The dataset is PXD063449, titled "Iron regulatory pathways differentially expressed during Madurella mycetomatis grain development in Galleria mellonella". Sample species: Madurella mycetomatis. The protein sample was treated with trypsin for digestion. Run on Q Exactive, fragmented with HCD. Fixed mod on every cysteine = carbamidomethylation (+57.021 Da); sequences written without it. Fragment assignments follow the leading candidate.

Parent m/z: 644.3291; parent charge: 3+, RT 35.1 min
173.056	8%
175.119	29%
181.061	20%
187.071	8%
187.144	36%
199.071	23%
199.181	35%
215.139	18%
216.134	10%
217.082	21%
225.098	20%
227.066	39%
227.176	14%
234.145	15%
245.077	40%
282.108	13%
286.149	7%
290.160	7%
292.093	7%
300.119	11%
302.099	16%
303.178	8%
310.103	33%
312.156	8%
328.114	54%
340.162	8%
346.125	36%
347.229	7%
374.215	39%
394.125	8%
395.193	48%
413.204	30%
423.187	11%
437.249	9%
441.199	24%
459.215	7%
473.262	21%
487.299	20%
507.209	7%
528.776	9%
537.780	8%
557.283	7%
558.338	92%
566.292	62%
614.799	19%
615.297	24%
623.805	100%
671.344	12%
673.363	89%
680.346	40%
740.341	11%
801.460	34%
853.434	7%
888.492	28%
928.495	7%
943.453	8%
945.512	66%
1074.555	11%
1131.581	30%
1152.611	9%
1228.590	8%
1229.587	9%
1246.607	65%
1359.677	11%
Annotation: 175.119 y1 | 303.178 y2 | 374.215 y3 | 487.299 y4 | 558.338 y5 | 673.363 y6 | 801.460 y7 | 888.492 y8 | 945.512 y9 | 473.262 y9++ | 1074.555 y10 | 537.780 y10++ | 1131.581 y11 | 566.292 y11++ | 1246.607 y12 | 623.805 y12++ | 1359.677 y13 | 680.346 y13++ | 245.077 b2 | 346.125 b3 | 286.149 y2-NH3 | 528.776 y10-H2O++ | 557.283 y11-H2O++ | 1228.590 y12-H2O | 1229.587 y12-NH3 | 614.799 y12-H2O++ | 615.297 y12-NH3++ | 671.344 y13-H2O++ | 227.066 b2-H2O | 328.114 b3-H2O | 441.199 b4-H2O | 217.082 a2 | 173.056 internal N[Deamidated]G | 187.071 internal GE | 187.144 internal TI-CO | 199.181 internal II-CO | 215.139 internal TI | 216.134 internal SK | 227.176 internal II | 302.099 internal N[Deamidated]GE
Potential peptides:
#1 EDTIILN[Deamidated]GEGSKDAIAQR [0.99]
Elemental formula: C80H135N23O32 | Precursor error: +0.6 ppm | Matched intensity: 78% | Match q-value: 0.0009 | From protein: Heat shock protein 60 (MMYC01_201385, A0A175WCI9) | Residues: 354-371 | Taxon: Madurella mycetomatis | Order not shown by the fragments: E1-D2